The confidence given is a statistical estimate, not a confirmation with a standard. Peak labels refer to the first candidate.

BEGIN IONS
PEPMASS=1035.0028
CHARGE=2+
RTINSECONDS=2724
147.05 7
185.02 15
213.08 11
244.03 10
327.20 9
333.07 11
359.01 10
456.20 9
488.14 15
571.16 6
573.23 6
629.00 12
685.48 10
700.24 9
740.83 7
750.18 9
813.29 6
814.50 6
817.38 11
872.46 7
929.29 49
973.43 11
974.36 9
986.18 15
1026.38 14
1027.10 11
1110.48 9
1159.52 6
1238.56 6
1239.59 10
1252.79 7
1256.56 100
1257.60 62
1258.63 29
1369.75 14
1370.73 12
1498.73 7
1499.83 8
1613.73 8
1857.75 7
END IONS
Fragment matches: y1+ +K 147.05 | y3+ +GE 333.07 | y7+ 817.38 | y8+ +R 973.43 | y10+ +SV 1159.52 | y11+ +P 1256.56 | y11++ 629.00 | y12+ +L 1369.75 | y12++ 685.48 | y13+ +E 1498.73 | y13++ 750.18 | y14+ +D 1613.73 | y16++ +NE 929.29 | b2+ +VL 213.08 | b3+ +N 327.20 | b4+ +E 456.20 | b5+ +D 571.16 | b6+ +E 700.24 | b7+ +L 813.29 | b11+ 1252.79 | y5-H2O+ 573.23 | y11-H2O+ 1238.56 | y11-NH3+ 1239.59 | y13-H2O++ 740.83 | a2+ 185.02 | y11+ iso1 1257.60 | y12+ iso1 1370.73 | y13+ iso1 1499.83
Call: VLNEDELPSVRPEEEGEK - 99%
Molecular formula: C87H141N23O35
Calculated monoisotopic mass: 2067.9960 Da
Error: -2.4 ppm
Bond coverage: 11 of 17
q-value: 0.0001
From protein: Chromodomain-helicase-DNA-binding protein 8 (CHD8, Q9HCK8)
Protein's organism: Homo sapiens
Observed mass: 2067.991 Da
Residues whose order the peaks leave open: V1-L2, S9-V10, P12-E15, G16-E17

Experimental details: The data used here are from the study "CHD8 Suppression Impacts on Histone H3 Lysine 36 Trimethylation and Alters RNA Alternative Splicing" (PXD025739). Source organism: Homo sapiens. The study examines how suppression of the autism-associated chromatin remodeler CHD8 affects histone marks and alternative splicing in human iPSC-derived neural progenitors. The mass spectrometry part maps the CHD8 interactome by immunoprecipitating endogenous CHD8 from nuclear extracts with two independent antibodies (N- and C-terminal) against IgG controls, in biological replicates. Peptides were produced with trypsin as the protease. Fragmentation by HCD; spectra measured on Orbitrap Fusion. Fragment masses are of low resolution, good to about 0.5 m/z.